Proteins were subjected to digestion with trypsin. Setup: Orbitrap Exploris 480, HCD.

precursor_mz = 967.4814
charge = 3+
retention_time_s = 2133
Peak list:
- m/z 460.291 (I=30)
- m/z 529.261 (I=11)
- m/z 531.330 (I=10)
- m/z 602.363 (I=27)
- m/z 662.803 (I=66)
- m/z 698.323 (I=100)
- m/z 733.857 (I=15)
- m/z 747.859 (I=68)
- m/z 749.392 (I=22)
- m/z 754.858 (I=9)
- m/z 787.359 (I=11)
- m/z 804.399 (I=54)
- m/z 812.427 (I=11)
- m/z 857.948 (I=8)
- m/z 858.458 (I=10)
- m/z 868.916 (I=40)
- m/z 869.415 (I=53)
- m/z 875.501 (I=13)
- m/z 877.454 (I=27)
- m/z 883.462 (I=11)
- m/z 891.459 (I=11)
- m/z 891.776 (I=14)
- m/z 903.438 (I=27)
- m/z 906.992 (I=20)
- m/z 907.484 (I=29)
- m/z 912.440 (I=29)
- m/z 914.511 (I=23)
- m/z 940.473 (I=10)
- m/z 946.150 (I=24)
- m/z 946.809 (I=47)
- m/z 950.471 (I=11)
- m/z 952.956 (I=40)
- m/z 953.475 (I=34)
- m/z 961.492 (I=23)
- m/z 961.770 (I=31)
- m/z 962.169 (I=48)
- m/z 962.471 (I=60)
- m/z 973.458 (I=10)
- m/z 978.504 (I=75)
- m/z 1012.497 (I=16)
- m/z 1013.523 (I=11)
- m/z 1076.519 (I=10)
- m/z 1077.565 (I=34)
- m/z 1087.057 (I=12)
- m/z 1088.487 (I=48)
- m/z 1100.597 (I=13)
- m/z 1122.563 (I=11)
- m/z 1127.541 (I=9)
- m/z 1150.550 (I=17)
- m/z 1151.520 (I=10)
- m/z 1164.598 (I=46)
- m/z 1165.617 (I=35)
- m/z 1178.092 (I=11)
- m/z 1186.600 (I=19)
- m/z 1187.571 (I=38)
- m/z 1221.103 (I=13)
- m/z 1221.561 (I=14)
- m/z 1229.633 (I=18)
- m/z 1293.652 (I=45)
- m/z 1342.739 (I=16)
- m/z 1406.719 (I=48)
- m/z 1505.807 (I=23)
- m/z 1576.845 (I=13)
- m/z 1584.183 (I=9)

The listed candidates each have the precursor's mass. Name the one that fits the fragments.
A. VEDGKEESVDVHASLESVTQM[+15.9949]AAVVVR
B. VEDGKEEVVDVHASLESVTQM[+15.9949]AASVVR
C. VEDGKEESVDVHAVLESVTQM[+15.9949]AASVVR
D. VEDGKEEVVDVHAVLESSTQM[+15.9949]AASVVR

C

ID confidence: secure, 99%
Annotation: 460.29 is y4, 529.26 is b5, 531.33 is y5, 602.36 is y6, 662.80 is b12(2+), 698.32 is b13(2+), 747.86 is b14(2+), 749.39 is y7, 787.36 is b7, 804.40 is b15(2+), 868.92 is b16(2+), 869.42 is b16(2+) isotope, 877.45 is y8, 903.44 is b17-H2O(2+), 906.99 is y17(2+), 912.44 is b17(2+), 914.51 is y9-CH4SO, 946.15 is precursor-CH4SO(3+), 952.96 is b18-H2O(2+), 953.48 is b18-NH3(2+), 961.49 is precursor-H2O(3+), 973.46 is b9, 978.50 is y9, 1012.50 is b19(2+), 1076.52 is b20(2+), 1077.57 is y10, 1088.49 is b10, 1164.60 is y11, 1178.09 is y22-NH3(2+), 1186.60 is y22(2+), 1293.65 is y12, 1342.74 is y13-CH4SO, 1406.72 is y13, 1505.81 is y14, 1576.85 is y15